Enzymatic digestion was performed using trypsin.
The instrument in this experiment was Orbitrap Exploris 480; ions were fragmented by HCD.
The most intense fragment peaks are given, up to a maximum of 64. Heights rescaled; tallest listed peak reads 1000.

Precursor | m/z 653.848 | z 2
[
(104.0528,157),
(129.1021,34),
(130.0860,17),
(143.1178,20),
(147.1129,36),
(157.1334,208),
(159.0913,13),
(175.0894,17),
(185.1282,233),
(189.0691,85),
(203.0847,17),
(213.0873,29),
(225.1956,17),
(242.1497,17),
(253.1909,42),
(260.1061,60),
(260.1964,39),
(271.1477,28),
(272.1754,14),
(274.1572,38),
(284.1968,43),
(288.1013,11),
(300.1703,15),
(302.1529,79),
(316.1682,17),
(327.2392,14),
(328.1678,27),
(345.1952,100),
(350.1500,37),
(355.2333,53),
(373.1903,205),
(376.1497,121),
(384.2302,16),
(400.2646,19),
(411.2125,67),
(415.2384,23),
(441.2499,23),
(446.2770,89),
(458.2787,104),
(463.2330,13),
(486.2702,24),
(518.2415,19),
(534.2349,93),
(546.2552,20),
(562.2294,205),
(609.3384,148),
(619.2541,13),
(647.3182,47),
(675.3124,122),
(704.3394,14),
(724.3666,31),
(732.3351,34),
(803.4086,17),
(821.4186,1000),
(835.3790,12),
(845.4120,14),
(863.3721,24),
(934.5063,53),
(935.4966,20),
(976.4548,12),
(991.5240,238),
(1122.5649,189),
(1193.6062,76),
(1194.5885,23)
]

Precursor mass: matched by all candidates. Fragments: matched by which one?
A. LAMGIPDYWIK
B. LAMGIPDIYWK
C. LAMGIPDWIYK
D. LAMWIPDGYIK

Answer: A
A count of matched b and y ions gives 15 for A, 13 for B, 13 for C and 7 for D.

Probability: 0.99
Annotation:
  104.0528 imm M
  129.1021 y1-H2O
  130.0860 y1-NH3
  147.1129 y1
  157.1334 a2
  159.0913 imm W
  175.0894 AM-CO internal
  185.1282 b2
  189.0691 MG internal
  203.0847 AM internal
  213.0873 PD internal
  260.1061 AMG internal
  260.1964 y2
  272.1754 WI-CO internal
  300.1703 WI internal
  302.1529 MGI internal
  316.1682 b3
  345.1952 a4
  350.1500 YW internal
  373.1903 b4
  376.1497 PDY internal
  411.2125 y6^2
  446.2770 y3
  458.2787 a5
  463.2330 YWI internal
  486.2702 b5
  562.2294 PDYW internal
  609.3384 y4
  675.3124 PDYWI internal
  724.3666 y5
  803.4086 y6-H2O
  821.4186 y6
  934.5063 y7
  991.5240 y8
  1122.5649 y9
  1193.6062 y10